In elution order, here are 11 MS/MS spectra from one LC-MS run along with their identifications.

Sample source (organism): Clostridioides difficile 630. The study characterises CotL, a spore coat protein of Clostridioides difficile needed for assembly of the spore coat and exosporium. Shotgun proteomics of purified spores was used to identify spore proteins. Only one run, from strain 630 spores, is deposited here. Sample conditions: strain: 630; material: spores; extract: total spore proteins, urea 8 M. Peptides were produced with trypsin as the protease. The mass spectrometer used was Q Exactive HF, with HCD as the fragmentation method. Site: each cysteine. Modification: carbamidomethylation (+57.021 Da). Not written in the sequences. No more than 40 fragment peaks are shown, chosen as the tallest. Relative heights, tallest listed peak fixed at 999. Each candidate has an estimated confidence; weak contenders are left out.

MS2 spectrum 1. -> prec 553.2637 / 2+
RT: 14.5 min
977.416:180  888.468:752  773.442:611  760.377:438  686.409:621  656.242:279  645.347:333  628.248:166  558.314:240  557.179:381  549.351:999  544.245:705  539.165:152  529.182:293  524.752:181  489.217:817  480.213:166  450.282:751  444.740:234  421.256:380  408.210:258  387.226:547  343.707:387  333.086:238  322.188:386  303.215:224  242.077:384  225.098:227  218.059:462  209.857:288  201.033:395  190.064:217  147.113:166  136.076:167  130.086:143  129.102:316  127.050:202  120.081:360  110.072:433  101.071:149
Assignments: y1 +K at 147.113, y2 +R at 303.215, y3 +F at 450.282, y4 +V at 549.351, y5 +H at 686.409, y5 2+ at 343.707, y6 +S at 773.442, y6 2+ at 387.226, y7 +D at 888.468, y7 2+ at 444.740, y8 2+ +C at 524.752, b2 +GC at 218.059, b3 +D at 333.086, b5 +SH at 557.179, b6 +V at 656.242, b8 2+ +FR at 480.213, y1-H2O at 129.102, y1-NH3 at 130.086, b5-H2O at 539.165, a2 at 190.064, a5 at 529.182, a6 at 628.248, int SH at 225.098, imm(H) at 110.072, imm(F) at 120.081
Top hit: GCDSHVFRK, probability 0.99
Explained intensity: 64%; Backbone bonds with an ion: 8 of 8; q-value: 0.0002

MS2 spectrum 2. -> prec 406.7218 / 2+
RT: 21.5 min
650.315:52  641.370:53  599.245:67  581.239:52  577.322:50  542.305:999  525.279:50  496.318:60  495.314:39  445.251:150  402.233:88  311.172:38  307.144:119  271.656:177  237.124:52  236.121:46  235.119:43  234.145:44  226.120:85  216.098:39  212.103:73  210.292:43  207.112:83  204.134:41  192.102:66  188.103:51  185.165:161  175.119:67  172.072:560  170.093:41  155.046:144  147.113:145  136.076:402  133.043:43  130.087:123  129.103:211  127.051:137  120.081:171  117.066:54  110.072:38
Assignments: y1 +R at 175.119, y4 +NVG at 445.251, y5 +P at 542.305, y5 2+ at 271.656, y6 +V at 641.370, b2 +GN at 172.072, y5-NH3 at 525.279, b2-NH3 at 155.046, int PN at 212.103, int NVP at 311.172
Top hit: GNVPNVGR, probability 0.98
Explained intensity: 47%; Backbone bonds with an ion: 4 of 7; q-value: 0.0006

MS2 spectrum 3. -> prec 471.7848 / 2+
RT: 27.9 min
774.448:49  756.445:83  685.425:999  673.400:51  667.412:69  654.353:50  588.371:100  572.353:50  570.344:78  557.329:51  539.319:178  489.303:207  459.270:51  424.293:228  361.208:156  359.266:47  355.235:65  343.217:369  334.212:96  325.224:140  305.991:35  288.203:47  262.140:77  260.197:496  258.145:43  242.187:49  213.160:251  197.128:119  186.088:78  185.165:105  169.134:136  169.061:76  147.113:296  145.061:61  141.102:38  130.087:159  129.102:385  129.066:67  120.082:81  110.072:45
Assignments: y1 +K at 147.113, y2 +D at 262.140, y3 +V at 361.208, y4 +K at 489.303, y5 +V at 588.371, y6 +P at 685.425, y6 2+ at 343.217, b2 +SG at 145.061, b3 +I at 258.145, y1-H2O at 129.102, y1-NH3 at 130.087, y6-H2O at 667.412, y6-H2O 2+ at 334.212, int PV-CO at 169.134, int PV at 197.128, int PVK at 325.224, int PVKV at 424.293, int PVKVD at 539.319
Top hit: SGIPVKVDK, probability 0.99
Explained intensity: 66%; Backbone bonds with an ion: 7 of 8; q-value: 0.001

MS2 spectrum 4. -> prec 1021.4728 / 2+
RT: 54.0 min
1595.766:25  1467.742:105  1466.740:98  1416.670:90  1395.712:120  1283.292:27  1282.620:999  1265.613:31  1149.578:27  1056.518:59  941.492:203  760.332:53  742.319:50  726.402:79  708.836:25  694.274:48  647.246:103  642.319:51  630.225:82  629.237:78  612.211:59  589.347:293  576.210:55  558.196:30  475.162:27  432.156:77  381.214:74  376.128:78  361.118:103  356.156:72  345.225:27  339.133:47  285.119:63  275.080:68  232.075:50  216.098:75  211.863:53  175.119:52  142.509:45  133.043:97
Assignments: y1 +R at 175.119, y3 +GL at 345.225, y5 +PF at 589.347, y6 +H at 726.402, y8 +SQ at 941.492, y9 +D at 1056.518, y11 +PE at 1282.620, y12 +L at 1395.712, y13 +A at 1466.740, y14 +E at 1595.766, b2 +TN at 216.098, b3 +C at 376.128, b5 +AE at 576.210, b6 +A at 647.246, b7 +L at 760.332, b5-H2O at 558.196, b6-H2O at 629.237, b6-NH3 at 630.225, b7-H2O at 742.319, int CA at 232.075, int NC at 275.080, int CAE at 361.118, int CAEA at 432.156, int NCAE at 475.162, imm(C(cam)) at 133.043, y13 isotope at 1467.742
Top hit: TNCAEALPEDSQHPFGLR, probability 0.99
Explained intensity: 81%; Backbone bonds with an ion: 12 of 17; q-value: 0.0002

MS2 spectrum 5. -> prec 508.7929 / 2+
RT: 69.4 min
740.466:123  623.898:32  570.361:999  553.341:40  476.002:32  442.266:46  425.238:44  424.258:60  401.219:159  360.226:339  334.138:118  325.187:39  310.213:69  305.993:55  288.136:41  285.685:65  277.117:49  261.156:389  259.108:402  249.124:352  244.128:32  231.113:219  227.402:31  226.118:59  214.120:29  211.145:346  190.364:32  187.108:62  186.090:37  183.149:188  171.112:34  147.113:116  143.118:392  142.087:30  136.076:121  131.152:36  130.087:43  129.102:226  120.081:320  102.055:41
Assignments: y1 +K at 147.113, y2 +N at 261.156, y3 +V at 360.226, y5 +PI at 570.361, y5 2+ at 285.685, y7 +GI at 740.466, b2 +EF at 277.117, b3 +G at 334.138, y1-H2O at 129.102, y1-NH3 at 130.087, y2-NH3 at 244.128, y5-NH3 at 553.341, b2-H2O at 259.108, a1 at 102.055, a2 at 249.124, int GI-CO at 143.118, int GI at 171.112, int IP-CO at 183.149, int IP at 211.145, int VN at 214.120, int PIV at 310.213, int PIVN at 424.258, imm(F) at 120.081
Top hit: EFGIPIVNK, probability 0.99
Explained intensity: 82%; Backbone bonds with an ion: 6 of 8; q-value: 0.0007

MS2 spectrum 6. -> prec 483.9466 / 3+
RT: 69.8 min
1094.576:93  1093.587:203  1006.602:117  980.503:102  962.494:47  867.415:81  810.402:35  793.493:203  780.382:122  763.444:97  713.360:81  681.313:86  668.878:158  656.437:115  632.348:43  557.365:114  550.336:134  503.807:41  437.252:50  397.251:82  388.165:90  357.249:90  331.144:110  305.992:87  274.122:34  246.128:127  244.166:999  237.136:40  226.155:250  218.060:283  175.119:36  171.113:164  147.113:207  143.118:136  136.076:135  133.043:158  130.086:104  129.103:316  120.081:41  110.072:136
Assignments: y1 +K at 147.113, y2 +P at 244.166, y3 +L at 357.249, y5 +SL at 557.365, y6 +V at 656.437, y7 +H at 793.493, y7 2+ at 397.251, y9 +NV at 1006.602, y9 2+ at 503.807, y12 2+ +GCI at 668.878, b2 +LG at 171.113, b3 +C at 331.144, b9 at 980.503, b10 +L at 1093.587, y1-H2O at 129.103, y1-NH3 at 130.086, y2-H2O at 226.155, b9-H2O at 962.494, a2 at 143.118, int GC at 218.060, int VH at 237.136, int CI-CO at 246.128, int CI at 274.122, int CIN at 388.165, int HVSL at 437.252, imm(H) at 110.072, imm(C(cam)) at 133.043
Top hit: LGCINVHVSLLPK, probability 0.99
Explained intensity: 81%; Backbone bonds with an ion: 11 of 12; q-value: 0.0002

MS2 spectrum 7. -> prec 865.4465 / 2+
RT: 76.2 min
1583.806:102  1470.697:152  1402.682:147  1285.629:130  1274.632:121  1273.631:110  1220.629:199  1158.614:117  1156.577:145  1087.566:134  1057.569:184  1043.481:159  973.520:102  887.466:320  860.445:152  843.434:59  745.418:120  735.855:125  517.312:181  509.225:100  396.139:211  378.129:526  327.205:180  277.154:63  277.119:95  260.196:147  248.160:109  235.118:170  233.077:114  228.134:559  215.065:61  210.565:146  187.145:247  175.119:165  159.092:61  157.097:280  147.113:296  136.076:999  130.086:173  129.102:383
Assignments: y1 +K at 147.113, y2 +I at 260.196, y8 at 887.466, b7 at 843.434, b9 +EA at 1043.481, b10 +I at 1156.577, b11 +E at 1285.629, b13 +NA at 1470.697, b13 2+ at 735.855, b14 +I at 1583.806, y1-H2O at 129.102, y1-NH3 at 130.086, a2 at 187.145
Top hit: TIDDLEREAIENAIK, probability 0.90
Explained intensity: 31%; Backbone bonds with an ion: 6 of 14; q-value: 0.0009

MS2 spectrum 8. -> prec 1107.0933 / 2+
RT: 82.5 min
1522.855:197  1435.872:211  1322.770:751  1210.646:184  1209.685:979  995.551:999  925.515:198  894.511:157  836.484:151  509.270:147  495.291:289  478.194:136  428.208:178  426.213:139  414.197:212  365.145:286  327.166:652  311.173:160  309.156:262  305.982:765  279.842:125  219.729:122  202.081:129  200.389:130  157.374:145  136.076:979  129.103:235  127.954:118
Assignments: y4 at 495.291, y8 at 894.511, y9 +T at 995.551, y11 +TI at 1209.685, y12 +L at 1322.770, b2 +NS at 202.081, b3 +Y at 365.145, y1-H2O at 129.103, int PTQ-H2O at 309.156, int PTQ at 327.166, int PTQS at 414.197, imm(Y) at 136.076
Top hit: NSYPTQSILTITSNVVYGKK, probability 0.90
Explained intensity: 66%; Backbone bonds with an ion: 7 of 19; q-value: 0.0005

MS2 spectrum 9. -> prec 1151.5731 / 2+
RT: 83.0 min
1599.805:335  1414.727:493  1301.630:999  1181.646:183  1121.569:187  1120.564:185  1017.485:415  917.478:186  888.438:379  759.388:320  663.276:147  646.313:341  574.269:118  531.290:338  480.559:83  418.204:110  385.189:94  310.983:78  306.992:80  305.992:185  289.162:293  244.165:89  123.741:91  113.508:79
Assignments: y2 +NR at 289.162, y3 +E at 418.204, y4 +L at 531.290, y5 +D at 646.313, y6 +I at 759.388, y8 +EE at 1017.485, y11 +GNI at 1301.630, y12 +I at 1414.727, y14 +GQ at 1599.805, b9 at 888.438
Top hit: VSQGPFSGQIGNIEEIDLENR, probability 0.90
Explained intensity: 69%; Backbone bonds with an ion: 9 of 20; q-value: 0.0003

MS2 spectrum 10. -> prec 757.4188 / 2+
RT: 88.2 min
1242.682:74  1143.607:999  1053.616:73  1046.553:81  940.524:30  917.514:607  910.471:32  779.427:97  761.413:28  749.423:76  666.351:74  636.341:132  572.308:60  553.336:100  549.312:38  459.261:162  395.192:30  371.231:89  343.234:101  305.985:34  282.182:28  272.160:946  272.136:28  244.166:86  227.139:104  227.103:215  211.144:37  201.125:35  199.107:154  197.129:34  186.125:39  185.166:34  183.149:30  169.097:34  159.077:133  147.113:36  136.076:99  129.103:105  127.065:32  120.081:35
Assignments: y1 +K at 147.113, y5 at 549.312, y6 +S at 636.341, y7 +L at 749.423, y9 +PA at 917.514, y9 2+ at 459.261, y10 +E at 1046.553, y11 +P at 1143.607, y11 2+ at 572.308, y12 +V at 1242.682, b2 +TG at 159.077, b3 +I at 272.160, b4 +V at 371.231, y1-H2O at 129.103, a3 at 244.166, a4 at 343.234, int PA at 169.097, int VP at 197.129, int PE-CO at 199.107, int LS at 201.125, int PE at 227.103, int PAL at 282.182, int PEPA at 395.192, int PALSAL at 553.336
Top hit: TGIVPEPALSALMSK, probability 0.99
Explained intensity: 84%; Backbone bonds with an ion: 9 of 14; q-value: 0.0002

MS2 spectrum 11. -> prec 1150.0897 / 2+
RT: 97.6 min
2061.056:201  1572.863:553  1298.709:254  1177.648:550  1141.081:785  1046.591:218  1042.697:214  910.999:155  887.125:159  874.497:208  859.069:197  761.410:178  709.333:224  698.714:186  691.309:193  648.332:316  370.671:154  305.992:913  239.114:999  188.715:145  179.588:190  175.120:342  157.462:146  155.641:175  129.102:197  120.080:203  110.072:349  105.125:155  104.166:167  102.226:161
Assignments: y1 +R at 175.120, y6 at 648.332, y7 +I at 761.410, y8 +L at 874.497, y10 +TA at 1046.591, y15 at 1572.863, y21 at 2061.056, b2 +HT at 239.114, b8-H2O at 709.333, precursor-H2O 2+ at 1141.081, imm(H) at 110.072
Top hit: HTVGTGSSPQAVMTALITSGLDR, probability 0.90
Explained intensity: 49%; Backbone bonds with an ion: 7 of 22; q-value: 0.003